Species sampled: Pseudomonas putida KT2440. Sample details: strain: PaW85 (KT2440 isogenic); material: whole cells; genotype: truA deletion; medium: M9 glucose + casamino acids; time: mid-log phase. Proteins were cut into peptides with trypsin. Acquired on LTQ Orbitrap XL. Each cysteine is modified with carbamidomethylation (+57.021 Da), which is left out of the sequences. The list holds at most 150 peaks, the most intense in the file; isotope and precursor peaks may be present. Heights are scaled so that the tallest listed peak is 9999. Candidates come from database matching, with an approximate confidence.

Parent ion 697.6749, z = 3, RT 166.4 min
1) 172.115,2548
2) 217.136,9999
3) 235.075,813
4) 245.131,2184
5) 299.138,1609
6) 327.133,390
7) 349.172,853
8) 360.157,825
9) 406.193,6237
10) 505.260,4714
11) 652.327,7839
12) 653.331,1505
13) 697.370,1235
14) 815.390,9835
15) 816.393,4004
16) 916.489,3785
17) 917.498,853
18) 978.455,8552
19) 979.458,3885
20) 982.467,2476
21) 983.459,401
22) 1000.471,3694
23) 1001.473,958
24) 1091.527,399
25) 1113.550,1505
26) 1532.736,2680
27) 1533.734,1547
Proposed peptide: MLDAKPADGTLYYFVGSDK
Assignment confidence: high, 99%
Modified residues: none | Precursor error: -0.1 ppm | Intensity explained: 89% | Bond coverage: 10 of 18 | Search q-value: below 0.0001 | Organism: Pseudomonas putida | Observed mass: 2090.003 Da
Peak identities:
349.172,y3
406.193,y4
505.260,y5
652.327,y6
815.390,y7
978.455,y8
1091.527,y9
1532.736,y14
245.131,b2
360.157,b3
1000.471,b10
1113.550,b11
982.467,b10-H2O
217.136,a2
299.138,internal YY-CO
327.133,internal YY
653.331,y6 isotope
816.393,y7 isotope
979.458,y8 isotope
1001.473,b10 isotope
1533.734,y14 isotope